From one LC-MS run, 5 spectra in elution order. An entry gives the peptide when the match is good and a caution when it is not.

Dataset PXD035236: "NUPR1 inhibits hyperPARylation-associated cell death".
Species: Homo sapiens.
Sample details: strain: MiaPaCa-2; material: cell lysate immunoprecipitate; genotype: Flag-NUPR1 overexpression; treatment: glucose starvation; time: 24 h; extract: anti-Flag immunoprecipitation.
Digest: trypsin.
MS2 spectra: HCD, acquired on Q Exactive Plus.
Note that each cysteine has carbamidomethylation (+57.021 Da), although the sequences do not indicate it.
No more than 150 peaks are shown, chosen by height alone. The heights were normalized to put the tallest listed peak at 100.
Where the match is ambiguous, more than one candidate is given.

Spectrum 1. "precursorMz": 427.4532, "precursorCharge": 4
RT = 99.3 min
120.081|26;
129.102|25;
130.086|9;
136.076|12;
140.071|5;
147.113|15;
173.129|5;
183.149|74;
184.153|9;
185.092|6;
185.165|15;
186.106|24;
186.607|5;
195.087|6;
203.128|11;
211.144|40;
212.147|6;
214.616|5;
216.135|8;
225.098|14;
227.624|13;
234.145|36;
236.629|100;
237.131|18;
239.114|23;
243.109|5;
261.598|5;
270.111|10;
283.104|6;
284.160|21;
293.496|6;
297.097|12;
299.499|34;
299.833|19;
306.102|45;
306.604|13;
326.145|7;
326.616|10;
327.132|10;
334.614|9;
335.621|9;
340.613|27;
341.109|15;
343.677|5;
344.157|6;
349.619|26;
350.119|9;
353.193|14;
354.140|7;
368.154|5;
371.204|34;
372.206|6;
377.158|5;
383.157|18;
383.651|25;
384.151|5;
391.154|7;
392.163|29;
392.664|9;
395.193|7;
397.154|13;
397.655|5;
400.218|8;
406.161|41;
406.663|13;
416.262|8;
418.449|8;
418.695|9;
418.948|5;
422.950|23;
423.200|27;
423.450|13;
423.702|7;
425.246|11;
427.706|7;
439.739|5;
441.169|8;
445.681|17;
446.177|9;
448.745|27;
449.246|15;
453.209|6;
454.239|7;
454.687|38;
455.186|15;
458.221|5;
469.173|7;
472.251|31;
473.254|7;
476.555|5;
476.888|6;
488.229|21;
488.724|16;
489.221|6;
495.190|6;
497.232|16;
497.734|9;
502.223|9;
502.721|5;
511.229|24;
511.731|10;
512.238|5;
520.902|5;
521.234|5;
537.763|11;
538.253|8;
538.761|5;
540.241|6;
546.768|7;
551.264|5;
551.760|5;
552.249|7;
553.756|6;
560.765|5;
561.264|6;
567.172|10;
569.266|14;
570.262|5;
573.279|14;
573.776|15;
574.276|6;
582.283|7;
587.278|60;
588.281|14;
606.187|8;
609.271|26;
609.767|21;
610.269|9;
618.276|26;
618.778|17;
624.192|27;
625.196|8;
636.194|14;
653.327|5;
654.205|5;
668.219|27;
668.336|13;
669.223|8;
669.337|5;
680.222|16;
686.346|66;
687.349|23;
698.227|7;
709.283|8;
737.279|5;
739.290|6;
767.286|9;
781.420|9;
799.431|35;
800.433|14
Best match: ETNLDSLPLVDTHSK plus a calcium ion in place of two protons (+37.947 Da), site not determined
Est. probability: 0.90
Competing matches: none in contention
Taxon: Homo sapiens
Matched peaks:
* 129.102 = y(1)-H2O
* 130.086 = y(1)-NH3
* 147.113 = y(1)
* 186.106 = y(3)^2
* 186.607 = y(3)^2 13C
* 216.135 = y(2)-H2O
* 227.624 = y(4)-H2O^2
* 234.145 = y(2)
* 236.629 = y(4)^2
* 237.131 = y(4)^2 13C
* 299.499 = y(8)^3
* 299.833 = y(8)^3 13C
* 326.145 = internal THS
* 327.132 = b(3)-H2O
* 343.677 = y(6)^2
* 353.193 = y(3)-H2O
* 354.140 = internal DTH
* 371.204 = y(3)
* 372.206 = y(3) 13C
* 395.193 = y(14)^4
* 400.218 = y(7)^2
* 422.950 = parent-H2O^4
* 423.200 = parent-NH3^4
* 423.450 = parent-NH3^4 13C
* 423.702 = parent-NH3^4 13C2
* 439.739 = y(8)-H2O^2
* 441.169 = internal DTHS
* 448.745 = y(8)^2
* 449.246 = y(8)^2 13C
* 453.209 = internal VDTH
* 454.239 = y(4)-H2O
* 458.221 = b(4)
* 472.251 = y(4)
* 473.254 = y(4) 13C
* 569.266 = y(5)-H2O
* 587.278 = y(5)
* 588.281 = y(5) 13C
* 668.336 = y(6)-H2O
* 669.337 = y(6)-H2O 13C
* 680.222 = b(6)-H2O
* 686.346 = y(6)
* 687.349 = y(6) 13C
* 698.227 = b(6)
* 781.420 = y(7)-H2O
* 799.431 = y(7)
* 800.433 = y(7) 13C

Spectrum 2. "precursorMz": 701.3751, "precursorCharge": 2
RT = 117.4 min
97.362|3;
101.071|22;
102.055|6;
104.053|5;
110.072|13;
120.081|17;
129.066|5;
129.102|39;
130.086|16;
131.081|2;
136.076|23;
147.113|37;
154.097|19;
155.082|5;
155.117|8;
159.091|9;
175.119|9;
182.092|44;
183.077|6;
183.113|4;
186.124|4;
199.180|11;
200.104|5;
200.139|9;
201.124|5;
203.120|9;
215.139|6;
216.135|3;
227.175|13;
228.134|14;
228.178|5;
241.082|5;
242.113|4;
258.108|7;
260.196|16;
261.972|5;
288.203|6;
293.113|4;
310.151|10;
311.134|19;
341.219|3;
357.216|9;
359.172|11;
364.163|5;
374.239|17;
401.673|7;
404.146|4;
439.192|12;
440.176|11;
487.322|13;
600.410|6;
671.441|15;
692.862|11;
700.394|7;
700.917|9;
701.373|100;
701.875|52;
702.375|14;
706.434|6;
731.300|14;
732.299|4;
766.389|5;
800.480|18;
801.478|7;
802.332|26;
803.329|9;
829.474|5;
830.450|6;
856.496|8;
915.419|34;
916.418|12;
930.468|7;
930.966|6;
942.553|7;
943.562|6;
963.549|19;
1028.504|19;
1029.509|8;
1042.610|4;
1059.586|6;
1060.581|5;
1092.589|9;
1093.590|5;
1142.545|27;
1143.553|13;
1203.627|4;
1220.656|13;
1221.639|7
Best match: QAQE(-18.01)YEALLNIK
Est. probability: 0.80
Competing matches: none in contention
Matched peaks:
* 101.071 = a(1)
* 102.055 = imm. E
* 129.102 = y(1)-H2O
* 130.086 = y(1)-NH3
* 136.076 = imm. Y
* 147.113 = y(1)
* 182.092 = b(2)-H2O
* 183.077 = b(2)-NH3
* 199.180 = internal LL-CO
* 200.104 = b(2)
* 200.139 = internal LN-CO
* 227.175 = internal LL
* 228.134 = internal LN
* 228.178 = internal LL 13C
* 260.196 = y(2)
* 293.113 = internal YE
* 310.151 = b(3)-H2O
* 311.134 = b(3)-NH3
* 341.219 = internal LLN
* 357.216 = y(3)-NH3
* 374.239 = y(3)
* 404.146 = internal E(-18.01)YE
* 439.192 = b(4)
* 487.322 = y(4)
* 600.410 = y(5)
* 671.441 = y(6)
* 692.862 = parent-NH3^2
* 701.373 = parent^2
* 701.875 = parent^2 13C
* 702.375 = parent^2 13C2
* 731.300 = b(6)
* 732.299 = b(6) 13C
* 800.480 = y(7)
* 801.478 = y(7) 13C
* 802.332 = b(7)
* 803.329 = b(7) 13C
* 915.419 = b(8)
* 916.418 = b(8) 13C
* 963.549 = y(8)
* 1028.504 = b(9)
* 1029.509 = b(9) 13C
* 1142.545 = b(10)
* 1143.553 = b(10) 13C

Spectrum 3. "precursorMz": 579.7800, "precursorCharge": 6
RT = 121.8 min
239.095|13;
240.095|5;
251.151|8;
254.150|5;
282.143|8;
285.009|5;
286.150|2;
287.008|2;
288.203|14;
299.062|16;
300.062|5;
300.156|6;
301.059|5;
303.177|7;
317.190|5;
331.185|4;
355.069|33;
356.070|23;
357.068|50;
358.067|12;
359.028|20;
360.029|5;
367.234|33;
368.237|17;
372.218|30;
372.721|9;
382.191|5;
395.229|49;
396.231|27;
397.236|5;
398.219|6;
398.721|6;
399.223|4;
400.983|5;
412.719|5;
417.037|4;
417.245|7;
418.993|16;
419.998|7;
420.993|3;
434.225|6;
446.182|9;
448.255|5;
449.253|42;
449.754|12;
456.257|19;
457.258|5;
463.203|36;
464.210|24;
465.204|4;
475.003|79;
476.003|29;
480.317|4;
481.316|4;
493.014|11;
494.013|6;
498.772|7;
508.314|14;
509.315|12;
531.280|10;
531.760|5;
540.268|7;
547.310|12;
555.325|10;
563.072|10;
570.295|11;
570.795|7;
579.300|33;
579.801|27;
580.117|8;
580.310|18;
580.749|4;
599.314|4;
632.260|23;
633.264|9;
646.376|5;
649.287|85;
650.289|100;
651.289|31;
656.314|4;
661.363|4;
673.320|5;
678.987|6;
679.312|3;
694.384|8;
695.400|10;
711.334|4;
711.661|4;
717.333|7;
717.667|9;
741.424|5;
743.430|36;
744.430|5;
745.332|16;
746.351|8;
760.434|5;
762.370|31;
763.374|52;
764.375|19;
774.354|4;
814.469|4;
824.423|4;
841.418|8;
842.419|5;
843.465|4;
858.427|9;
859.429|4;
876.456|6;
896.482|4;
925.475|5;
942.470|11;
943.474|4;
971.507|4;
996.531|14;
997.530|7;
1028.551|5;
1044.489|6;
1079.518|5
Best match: YPIEHGIITNWDDM(+15.99)EKIWHHTFYNELR
Est. probability: 0.30
Competing matches: none in contention
Matched peaks:
* 288.203 = y(2)
* 417.245 = y(3)
* 531.280 = y(4)
* 531.760 = y(8)-NH3^2
* 540.268 = y(8)^2
* 678.987 = y(15)^3
* 679.312 = b(6)-H2O
* 711.334 = b(12)-H2O^2
* 717.333 = y(16)^3
* 717.667 = y(16)^3 13C
* 841.418 = y(6)
* 842.419 = y(6) 13C
* 942.470 = y(7)
* 943.474 = y(7) 13C
* 1079.518 = y(8)

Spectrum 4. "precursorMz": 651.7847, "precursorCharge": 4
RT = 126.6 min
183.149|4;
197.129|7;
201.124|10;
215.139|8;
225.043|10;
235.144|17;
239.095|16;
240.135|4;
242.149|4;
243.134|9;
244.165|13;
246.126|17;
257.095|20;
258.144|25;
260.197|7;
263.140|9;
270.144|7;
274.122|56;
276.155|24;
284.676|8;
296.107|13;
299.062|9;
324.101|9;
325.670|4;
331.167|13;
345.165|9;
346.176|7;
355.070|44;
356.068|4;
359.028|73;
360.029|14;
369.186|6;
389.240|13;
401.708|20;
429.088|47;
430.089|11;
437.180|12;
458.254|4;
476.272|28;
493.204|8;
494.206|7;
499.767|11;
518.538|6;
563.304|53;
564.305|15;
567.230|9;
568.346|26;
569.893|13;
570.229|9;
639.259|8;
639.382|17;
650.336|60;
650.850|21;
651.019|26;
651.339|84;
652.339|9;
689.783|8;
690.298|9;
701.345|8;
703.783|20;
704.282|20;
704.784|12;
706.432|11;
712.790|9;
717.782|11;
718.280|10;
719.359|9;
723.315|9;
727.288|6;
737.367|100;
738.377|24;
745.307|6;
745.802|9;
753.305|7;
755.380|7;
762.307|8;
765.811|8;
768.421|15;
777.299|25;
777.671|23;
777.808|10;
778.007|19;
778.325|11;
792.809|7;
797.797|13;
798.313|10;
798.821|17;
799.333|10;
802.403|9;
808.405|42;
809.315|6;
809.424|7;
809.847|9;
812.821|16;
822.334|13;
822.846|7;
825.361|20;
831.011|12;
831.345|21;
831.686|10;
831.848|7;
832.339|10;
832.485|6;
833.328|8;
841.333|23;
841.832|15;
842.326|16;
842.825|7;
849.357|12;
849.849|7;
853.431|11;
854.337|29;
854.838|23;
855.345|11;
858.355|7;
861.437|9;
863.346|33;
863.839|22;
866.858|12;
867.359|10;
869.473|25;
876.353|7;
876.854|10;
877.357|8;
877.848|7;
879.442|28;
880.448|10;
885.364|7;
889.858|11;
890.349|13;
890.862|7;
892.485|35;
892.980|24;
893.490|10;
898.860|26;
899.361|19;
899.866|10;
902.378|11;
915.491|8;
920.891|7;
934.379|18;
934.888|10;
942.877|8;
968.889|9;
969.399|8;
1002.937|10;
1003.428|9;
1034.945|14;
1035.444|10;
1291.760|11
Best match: LCYVALDFEQEM(+15.99)ATAASSSSLEK + a calcium ion in place of two protons (+37.947 Da) (site open)
Est. probability: 0.90
Competing matches: none in contention
Matched peaks:
* 246.126 = a(2)
* 258.144 = y(2)-H2O
* 274.122 = b(2)
* 276.155 = y(2)
* 325.670 = y(6)^2
* 369.186 = y(7)^2
* 389.240 = y(3)
* 430.089 = internal DFE(+37.95)
* 476.272 = y(4)
* 494.206 = internal CYVA
* 563.304 = y(5)
* 564.305 = y(5) 13C
* 719.359 = y(7)-H2O
* 737.367 = y(7)
* 738.377 = y(7) 13C
* 808.405 = y(8)
* 861.437 = y(9)-H2O
* 876.353 = y(16)-H2O^2
* 876.854 = y(16)-NH3^2
* 877.357 = y(16)-NH3^2 13C
* 879.442 = y(9)
* 880.448 = y(9) 13C
* 885.364 = y(16)^2
* 942.877 = y(17)^2
* 1002.937 = y(19)-CH4SO^2
* 1034.945 = y(19)^2
* 1035.444 = y(19)^2 13C

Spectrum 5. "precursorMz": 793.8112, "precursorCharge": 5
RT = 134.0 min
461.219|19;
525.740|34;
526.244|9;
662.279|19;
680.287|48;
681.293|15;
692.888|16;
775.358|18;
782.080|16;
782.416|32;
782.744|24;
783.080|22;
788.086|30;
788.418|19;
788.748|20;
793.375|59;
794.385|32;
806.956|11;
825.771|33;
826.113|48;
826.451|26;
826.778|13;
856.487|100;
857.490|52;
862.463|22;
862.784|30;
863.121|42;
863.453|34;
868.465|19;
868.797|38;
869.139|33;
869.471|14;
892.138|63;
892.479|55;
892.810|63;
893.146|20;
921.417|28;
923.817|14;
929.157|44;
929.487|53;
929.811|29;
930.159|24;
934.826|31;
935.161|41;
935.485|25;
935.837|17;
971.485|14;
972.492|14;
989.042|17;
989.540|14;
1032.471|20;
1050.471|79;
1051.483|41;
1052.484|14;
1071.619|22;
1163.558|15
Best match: (+42.01)-LHEEEIQELQAQIQEQHVQIDVDVSKPDLTAALR
Est. probability: 0.40
Competing matches: none in contention
Matched peaks:
* 461.219 = b(7)^2
* 525.740 = b(8)^2
* 526.244 = b(8)^2 13C
* 662.279 = b(5)-H2O
* 680.287 = b(5)
* 681.293 = b(5) 13C
* 692.888 = y(13)^2
* 775.358 = b(6)-H2O
* 788.086 = y(21)^3
* 788.418 = y(21)^3 13C
* 788.748 = y(21)^3 13C2
* 806.956 = y(15)^2
* 825.771 = y(22)^3
* 826.113 = y(22)^3 13C
* 826.451 = y(22)^3 13C2
* 826.778 = y(22)^3 13C3
* 856.487 = y(8)
* 857.490 = y(8) 13C
* 862.463 = y(16)-NH3^2
* 868.465 = y(23)^3
* 868.797 = y(23)^3 13C
* 869.139 = y(23)^3 13C2
* 869.471 = y(23)^3 13C3
* 892.138 = y(24)^3
* 892.479 = y(24)^3 13C
* 892.810 = y(24)^3 13C2
* 893.146 = y(24)^3 13C3
* 921.417 = b(7)
* 934.826 = y(25)^3
* 935.161 = y(25)^3 13C
* 989.042 = y(18)^2
* 989.540 = y(18)^2 13C
* 1032.471 = b(8)-H2O
* 1050.471 = b(8)
* 1051.483 = b(8) 13C
* 1052.484 = b(8) 13C2
* 1071.619 = y(10)
* 1163.558 = b(9)